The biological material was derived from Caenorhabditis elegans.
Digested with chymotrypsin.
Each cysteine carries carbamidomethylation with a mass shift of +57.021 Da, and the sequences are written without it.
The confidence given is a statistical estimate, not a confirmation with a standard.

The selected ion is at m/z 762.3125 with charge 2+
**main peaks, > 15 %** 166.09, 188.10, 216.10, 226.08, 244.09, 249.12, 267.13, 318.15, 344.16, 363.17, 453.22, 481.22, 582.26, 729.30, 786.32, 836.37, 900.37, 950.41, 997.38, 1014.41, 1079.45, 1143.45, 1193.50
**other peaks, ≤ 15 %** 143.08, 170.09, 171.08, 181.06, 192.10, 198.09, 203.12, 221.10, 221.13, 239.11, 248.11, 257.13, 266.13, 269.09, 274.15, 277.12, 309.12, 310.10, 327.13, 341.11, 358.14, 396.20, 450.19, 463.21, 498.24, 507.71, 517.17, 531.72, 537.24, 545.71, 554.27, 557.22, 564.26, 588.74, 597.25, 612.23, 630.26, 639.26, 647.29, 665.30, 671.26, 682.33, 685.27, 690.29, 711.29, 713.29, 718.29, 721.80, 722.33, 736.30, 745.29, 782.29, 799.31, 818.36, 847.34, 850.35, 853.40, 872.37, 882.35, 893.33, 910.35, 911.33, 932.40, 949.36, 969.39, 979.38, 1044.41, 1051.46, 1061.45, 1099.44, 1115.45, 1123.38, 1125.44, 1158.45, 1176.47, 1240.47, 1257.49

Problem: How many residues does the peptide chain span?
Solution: Peptide length = 13 residues.

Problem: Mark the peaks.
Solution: 166.09 y(1) | 267.13 y(2) | 216.10 b(2) | 344.16 b(3) | 481.22 b(4) | 582.26 b(5) | 729.30 b(6) | 786.32 b(7) | 900.37 b(8) | 1014.41 b(9) | 507.71 b(9)^2 | 1143.45 b(10) | 1257.49 b(11) | 249.12 y(2)-H2O | 363.17 y(3)-H2O | 198.09 b(2)-H2O | 327.13 b(3)-NH3 | 463.21 b(4)-H2O | 564.26 b(5)-H2O | 665.30 b(6)-CH4SO | 711.29 b(6)-H2O | 722.33 b(7)-CH4SO | 836.37 b(8)-CH4SO | 882.35 b(8)-H2O | 950.41 b(9)-CH4SO | 997.38 b(9)-NH3 | 1079.45 b(10)-CH4SO | 1125.44 b(10)-H2O | 1193.50 b(11)-CH4SO | 1240.47 b(11)-NH3 | 671.26 b(12)-NH3^2 | 188.10 a(2) | 453.22 a(4) | 554.27 a(5) | 872.37 a(8) | 1115.45 a(10) | 221.10 int. HT-H2O | 226.08 int. NE-H2O | 239.11 int. HT | 244.09 int. NE | 257.13 int. QQ | 266.13 int. QH | 358.14 int. NNE

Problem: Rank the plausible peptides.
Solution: SQQHTM[Oxidation]GNNENTF (prob. 99%)

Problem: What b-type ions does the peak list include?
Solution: b2, b3, b4, b5, b6, b7, b8, b9, b10 and b11.